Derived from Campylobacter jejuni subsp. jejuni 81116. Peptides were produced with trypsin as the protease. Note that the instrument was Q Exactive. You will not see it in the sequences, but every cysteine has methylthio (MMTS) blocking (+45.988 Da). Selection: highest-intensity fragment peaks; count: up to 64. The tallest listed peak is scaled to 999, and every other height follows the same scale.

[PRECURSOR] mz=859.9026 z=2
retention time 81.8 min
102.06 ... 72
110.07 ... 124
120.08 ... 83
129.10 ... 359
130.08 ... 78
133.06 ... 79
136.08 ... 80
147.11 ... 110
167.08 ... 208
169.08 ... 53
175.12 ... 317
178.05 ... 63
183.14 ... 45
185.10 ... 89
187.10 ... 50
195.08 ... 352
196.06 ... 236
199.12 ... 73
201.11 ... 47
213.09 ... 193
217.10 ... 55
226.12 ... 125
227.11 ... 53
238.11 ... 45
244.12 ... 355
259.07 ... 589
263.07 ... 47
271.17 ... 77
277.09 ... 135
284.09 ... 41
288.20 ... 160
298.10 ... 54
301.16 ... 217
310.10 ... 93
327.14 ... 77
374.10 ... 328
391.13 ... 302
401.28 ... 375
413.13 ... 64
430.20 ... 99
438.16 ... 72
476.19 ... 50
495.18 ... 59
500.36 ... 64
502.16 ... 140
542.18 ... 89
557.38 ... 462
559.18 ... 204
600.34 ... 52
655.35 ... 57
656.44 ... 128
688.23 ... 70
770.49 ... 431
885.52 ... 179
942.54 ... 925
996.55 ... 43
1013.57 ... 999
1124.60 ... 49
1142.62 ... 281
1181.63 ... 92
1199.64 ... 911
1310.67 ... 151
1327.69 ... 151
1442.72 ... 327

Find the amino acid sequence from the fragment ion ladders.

Given a precursor m/z of 859.9026 and a charge of 2+, the neutral mass equals 1717.791 Da.

In the y series, reading runs from the C-terminus and begins at water plus a proton (19.018):
y1 175.12: +156.10 = R
y2 288.20: +113.08 = L/I
y3 401.28: +113.08 = L/I
y4 500.36: +99.08 = V
y5 557.38: +57.02 = G
y6 656.44: +99.06 = V
y7 770.49: +114.05 = N
y8 885.52: +115.03 = D
y9 942.54: +57.02 = G
y10 1013.57: +71.03 = A
y11 1142.62: +129.05 = E
y12 1199.64: +57.02 = G
y13 1327.69: +128.05 = Q
y14 1442.72: +115.03 = D
Step from the final y ion to the whole peptide (MH+): 276.08 = possibly E + M(+15.99)

The steps fix <276.08>DQGEAGDNVGVLLR, where a mass stands for residues that they leave open. Read L as L or I.

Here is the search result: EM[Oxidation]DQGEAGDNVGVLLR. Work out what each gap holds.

- EM[Oxidation]: calculated 276.078, observed 276.08
Calculated mass 1717.794 Da; observed 1717.791 Da.

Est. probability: 99%
Fragment ions:
175.12 y(1)+
288.20 y(2)+
401.28 y(3)+
500.36 y(4)+
557.38 y(5)+
656.44 y(6)+
770.49 y(7)+
885.52 y(8)+
942.54 y(9)+
1013.57 y(10)+
1142.62 y(11)+
1199.64 y(12)+
1327.69 y(13)+
1442.72 y(14)+
277.09 b(2)+
996.55 y(10)-NH3+
1124.60 y(11)-H2O+
1181.63 y(12)-H2O+
1310.67 y(13)-NH3+
655.35 y(13)-H2O++
259.07 b(2)-H2O+
374.10 b(3)-H2O+
502.16 b(4)-H2O+
559.18 b(5)-H2O+
688.23 b(6)-H2O+
102.06 a(1)+
263.07 internal M[Oxidation]D